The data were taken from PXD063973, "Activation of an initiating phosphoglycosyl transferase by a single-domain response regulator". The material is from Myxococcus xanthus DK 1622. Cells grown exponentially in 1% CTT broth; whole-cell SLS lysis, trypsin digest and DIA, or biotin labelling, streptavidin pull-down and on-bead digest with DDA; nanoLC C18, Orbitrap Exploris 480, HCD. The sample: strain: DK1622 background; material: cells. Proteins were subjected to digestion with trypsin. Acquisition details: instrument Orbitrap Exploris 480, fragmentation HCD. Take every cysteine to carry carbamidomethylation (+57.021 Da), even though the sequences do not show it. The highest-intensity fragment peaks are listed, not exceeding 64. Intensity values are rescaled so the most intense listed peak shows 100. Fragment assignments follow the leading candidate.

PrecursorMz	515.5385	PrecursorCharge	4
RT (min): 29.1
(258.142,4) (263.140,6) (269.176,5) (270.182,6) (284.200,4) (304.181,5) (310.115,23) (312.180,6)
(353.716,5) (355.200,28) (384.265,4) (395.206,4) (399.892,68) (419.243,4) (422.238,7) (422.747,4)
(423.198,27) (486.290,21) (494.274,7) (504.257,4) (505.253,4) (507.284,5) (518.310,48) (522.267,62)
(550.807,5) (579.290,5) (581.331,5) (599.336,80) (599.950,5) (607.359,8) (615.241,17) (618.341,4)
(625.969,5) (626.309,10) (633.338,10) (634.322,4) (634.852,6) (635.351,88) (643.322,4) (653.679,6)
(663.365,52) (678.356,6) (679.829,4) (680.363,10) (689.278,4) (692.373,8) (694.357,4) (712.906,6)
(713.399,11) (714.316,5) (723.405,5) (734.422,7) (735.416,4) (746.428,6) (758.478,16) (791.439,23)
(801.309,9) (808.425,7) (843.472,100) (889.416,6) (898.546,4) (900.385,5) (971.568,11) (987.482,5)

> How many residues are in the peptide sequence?
19 residues in total.

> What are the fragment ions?
y2 +PF at 263.140, y3 +R at 419.243, y4 +V at 518.310, y5 +D at 633.338, y6 +L at 746.428, y7 +P at 843.472, y7²⁺ at 422.238, y8 +K at 971.568, y8²⁺ at 486.290, y9²⁺ +E at 550.807, y10²⁺ +P at 599.336, y10³⁺ at 399.892, y11²⁺ +A at 634.852, y12²⁺ +G at 663.365, y13²⁺ +V at 712.906, b3 +DGH at 310.115, b4 +L at 423.198, b5 +V at 522.267, b6 +L at 635.351, b7 +V at 734.422, b8 +G at 791.439, b5-H2O at 504.257, a4 at 395.206, a5 at 494.274, a6 at 607.359, internal LVG at 270.182, internal PEK at 355.200, internal PEKPLD at 680.363

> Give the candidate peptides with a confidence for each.
DGHLVLVGAPEKPLDVRPF (prob. 0.99)

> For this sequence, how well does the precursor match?
Calc. m/z 515.5388, error -0.6 ppm.